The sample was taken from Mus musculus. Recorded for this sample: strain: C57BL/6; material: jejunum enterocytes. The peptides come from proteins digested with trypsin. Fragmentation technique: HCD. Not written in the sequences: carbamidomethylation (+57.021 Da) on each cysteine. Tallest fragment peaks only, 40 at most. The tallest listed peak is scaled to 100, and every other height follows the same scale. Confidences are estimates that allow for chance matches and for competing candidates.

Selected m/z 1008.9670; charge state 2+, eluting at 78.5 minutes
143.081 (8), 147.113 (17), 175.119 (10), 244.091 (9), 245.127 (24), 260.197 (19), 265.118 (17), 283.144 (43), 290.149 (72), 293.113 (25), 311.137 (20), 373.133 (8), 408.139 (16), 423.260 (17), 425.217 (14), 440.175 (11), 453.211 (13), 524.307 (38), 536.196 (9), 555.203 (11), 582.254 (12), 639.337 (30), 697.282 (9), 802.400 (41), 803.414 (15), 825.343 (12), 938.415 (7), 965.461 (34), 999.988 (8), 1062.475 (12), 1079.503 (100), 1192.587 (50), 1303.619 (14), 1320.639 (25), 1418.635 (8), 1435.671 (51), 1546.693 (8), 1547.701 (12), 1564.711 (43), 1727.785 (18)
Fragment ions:
147.113,y1 +K
260.197,y2 +I
423.260,y3 +Y
524.307,y4 +T
639.337,y5 +D
802.400,y6 +Y
965.461,y7 +Y
1079.503,y8 +N
1192.587,y9 +I
1320.639,y10 +Q
1435.671,y11 +D
1564.711,y12 +E
1727.785,y13 +Y
143.081,b2 +AA
290.149,b3 +F
453.211,b4 +Y
582.254,b5 +E
697.282,b6 +D
825.343,b7 +Q
1062.475,y8-NH3
1303.619,y10-NH3
1418.635,y11-NH3
1546.693,y12-H2O
1547.701,y12-NH3
425.217,a4
244.091,internal-DQ
265.118,internal-TY
283.144,internal-FY-CO
293.113,internal-YE
311.137,internal-FY
373.133,internal-EDQ
408.139,internal-YED
536.196,internal-YEDQ
Leading candidate: AAFYEDQINYYDTYIK
Probability correct: 99%
Other possibilities: none
Chemical formula: C95H129N19O30 | Calculated monoisotopic mass: 2015.9153 Da | Precursor error: +2.1 ppm | Matched intensity: 91% | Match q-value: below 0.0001 | Taxon: Mus musculus | Neutral mass: 2015.919 Da